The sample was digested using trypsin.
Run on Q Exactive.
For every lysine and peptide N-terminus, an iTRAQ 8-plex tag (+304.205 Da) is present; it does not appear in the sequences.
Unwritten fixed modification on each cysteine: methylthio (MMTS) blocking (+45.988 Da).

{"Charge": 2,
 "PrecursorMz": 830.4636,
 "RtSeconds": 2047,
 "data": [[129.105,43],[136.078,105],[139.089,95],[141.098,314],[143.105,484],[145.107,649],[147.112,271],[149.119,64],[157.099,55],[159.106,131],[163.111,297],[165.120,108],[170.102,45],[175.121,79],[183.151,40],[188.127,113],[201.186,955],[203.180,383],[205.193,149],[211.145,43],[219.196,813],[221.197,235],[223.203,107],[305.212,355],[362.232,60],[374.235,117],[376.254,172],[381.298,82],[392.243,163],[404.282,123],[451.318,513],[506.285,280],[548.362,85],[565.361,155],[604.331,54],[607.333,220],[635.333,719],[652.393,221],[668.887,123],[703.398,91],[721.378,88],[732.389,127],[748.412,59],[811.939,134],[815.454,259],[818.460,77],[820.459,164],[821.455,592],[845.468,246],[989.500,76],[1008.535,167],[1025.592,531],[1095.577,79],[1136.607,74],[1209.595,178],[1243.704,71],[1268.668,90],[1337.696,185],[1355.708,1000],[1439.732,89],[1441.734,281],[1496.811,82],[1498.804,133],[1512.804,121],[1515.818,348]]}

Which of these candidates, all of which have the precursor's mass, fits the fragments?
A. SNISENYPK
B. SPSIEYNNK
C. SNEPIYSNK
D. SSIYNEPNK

SNEPIYSNK, listed as C.

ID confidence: 99%
Peaks accounted for: b3 635.333, prec-18^2+ 821.455, y6 1025.592, y1 451.318, intact tag 305.212, b2 506.285, y4 815.454, b5 845.468, y3 652.393, a3 607.333, b8 1209.595, b6 1008.535, b1 392.243, y2 565.361, b4 732.389, immonium Y 136.078, y8 1268.668, b7 1095.577, y7-18 1136.607